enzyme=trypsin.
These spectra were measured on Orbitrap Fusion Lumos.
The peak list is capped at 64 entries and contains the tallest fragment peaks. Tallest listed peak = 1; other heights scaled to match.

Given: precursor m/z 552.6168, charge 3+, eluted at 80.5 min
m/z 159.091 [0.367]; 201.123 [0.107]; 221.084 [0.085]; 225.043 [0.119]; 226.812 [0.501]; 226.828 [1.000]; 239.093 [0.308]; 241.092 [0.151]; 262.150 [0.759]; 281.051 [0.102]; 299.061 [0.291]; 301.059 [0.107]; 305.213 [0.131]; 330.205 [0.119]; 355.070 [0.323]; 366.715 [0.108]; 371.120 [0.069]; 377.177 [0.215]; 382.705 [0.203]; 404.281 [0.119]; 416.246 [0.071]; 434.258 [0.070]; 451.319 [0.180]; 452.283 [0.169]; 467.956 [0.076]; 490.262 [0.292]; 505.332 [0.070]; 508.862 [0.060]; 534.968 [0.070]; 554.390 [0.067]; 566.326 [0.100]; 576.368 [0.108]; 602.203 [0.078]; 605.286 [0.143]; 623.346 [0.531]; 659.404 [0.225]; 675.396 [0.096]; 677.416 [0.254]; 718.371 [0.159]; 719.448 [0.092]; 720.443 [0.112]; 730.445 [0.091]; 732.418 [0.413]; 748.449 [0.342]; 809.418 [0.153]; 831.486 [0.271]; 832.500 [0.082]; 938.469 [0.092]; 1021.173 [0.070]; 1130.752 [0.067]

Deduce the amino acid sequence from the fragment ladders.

Precursor: m/z 552.6168; charge: 3+; neutral mass: 1654.829 Da.

y ladder as read from the C-terminus, with water plus a proton (19.018) as the base:
y2 262.150: +243.132 = a gap that fits R + S (order open)
y3 377.177: +115.027 = tentatively D
y4 490.262: +113.085 = L/I
y5 605.286: +115.024 = D
y6 718.371: +113.085 = L/I
Subtract the last y ion from the whole peptide (MH+): 937.46 = an unassigned stretch

b series, N-terminal end first, starting from the mass of a proton (1.007):
b1 452.283: +451.276 = F with the terminal +304.21
b2 566.326: +114.043 = N
b3 623.346: +57.020 = G
b4 809.418: +186.072 = W
b5 938.469: +129.051 = E

Partial sequence: (tmtpro)-FNGWELDL<115.027><243.132>. Read L as L or I.

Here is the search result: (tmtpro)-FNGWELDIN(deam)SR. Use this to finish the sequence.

N(deam) accounts for the 115.027 gap (calc. 115.027).
SR accounts for the 243.132 gap (calc. 243.133).
Total: 1654.828 Da calculated, 1654.829 Da from the precursor.

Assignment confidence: 99%
Identified fragments: 262.150 -> y2 | 623.346 -> b3 | 159.091 -> immonium W | 490.262 -> y4 | 377.177 -> y3 | 452.283 -> b1 | 718.371 -> y6 | 809.418 -> b4 | 605.286 -> y5 | 305.213 -> intact tag | 566.326 -> b2 | 938.469 -> b5